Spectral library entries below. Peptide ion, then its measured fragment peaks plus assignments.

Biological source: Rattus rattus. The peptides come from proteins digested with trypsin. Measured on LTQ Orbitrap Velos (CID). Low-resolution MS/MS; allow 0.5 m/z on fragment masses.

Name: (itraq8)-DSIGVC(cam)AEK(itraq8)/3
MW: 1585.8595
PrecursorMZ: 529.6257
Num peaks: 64
201.1 16
219.2 10
290.7 5 y2++
305.3 10
326.4 7 y3++
339.3 7 b4++
361.2 17
388.7 28 b5++
389.3 8
397.3 13 y4-H2O++
406.3 61 y4++
418.4 10
419.3 5
420.3 19 b1
421.4 8
423.4 16
450.1 6
451.4 100 y1
452.4 13 y1 M+1
456.0 9 y5++
458.9 42
460.0 7
468.9 40 b6++
484.4 14 y6++
489.3 13 b2-H2O
490.4 8
495.5 9 b7-H2O++
502.9 5
504.3 13 b7++
546.4 9
560.1 10
562.4 9 y2-H2O
569.0 31 b8++
579.4 5
580.4 74 y2
581.4 13 y2 M+1
588.3 5
602.4 7 b3-H2O
620.4 24 b3
621.5 6 b3 M+1
632.2 5
633.3 6
636.4 5
637.4 7
642.0 32
651.5 57 y3
652.4 12 y3 M+1
661.4 5
677.4 39 b4
678.4 10 b4 M+1
683.1 8
684.1 14
685.0 26
703.5 6
752.5 11
753.5 15
776.5 62 b5
777.5 21 b5 M+1
811.5 34 y4
812.5 8 y4 M+1
839.6 5
936.5 16 b6
937.5 6 b6 M+1
1007.6 8 b7
Est. probability: 0.99

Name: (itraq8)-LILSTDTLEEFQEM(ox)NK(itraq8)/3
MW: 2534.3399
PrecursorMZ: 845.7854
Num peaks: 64
388.3 6
418.4 18 b1
451.4 20 y1
516.0 8
524.9 10 b7++
531.4 27 b2
559.0 13 y6++
565.3 27 y2
566.3 6 y2 M+1
572.3 8
623.5 6 y7++
637.0 7 b9-H2O++
643.4 6
644.5 35 b3
645.6 16 b3 M+1
648.5 6
695.5 6 y3-NH3
710.6 16 b10++
712.5 34 y3
713.5 11 y3 M+1
731.5 9 b4
732.7 9
733.4 6
758.5 6
759.5 22
760.5 13
776.4 6
777.5 18
778.6 8
796.7 7
814.5 8 b5-H2O
905.6 7
906.6 11
912.8 30 b13++
947.7 10 b6
952.6 14 y5-NH3
969.6 23 y5
970.5 7 y5 M+1
1030.7 11 b7-H2O
1048.7 14 b7
1049.7 7 b7 M+1
1107.8 6
1116.4 100 y6
1117.3 32 y6 M+1
1143.7 8 b8-H2O
1148.7 9
1149.9 9
1150.8 11
1156.7 8
1157.9 21
1158.9 39
1159.8 36
1161.7 28 b8
1162.7 13 b8 M+1
1245.6 7 y7
1290.8 22 b9
1291.7 12 b9 M+1
1419.8 25 b10
1420.8 17 b10 M+1
1421.8 6
1566.8 16 b11
1567.8 13 b11 M+1
1694.8 8 b12
1695.9 6 b12 M+1
Est. probability: 0.99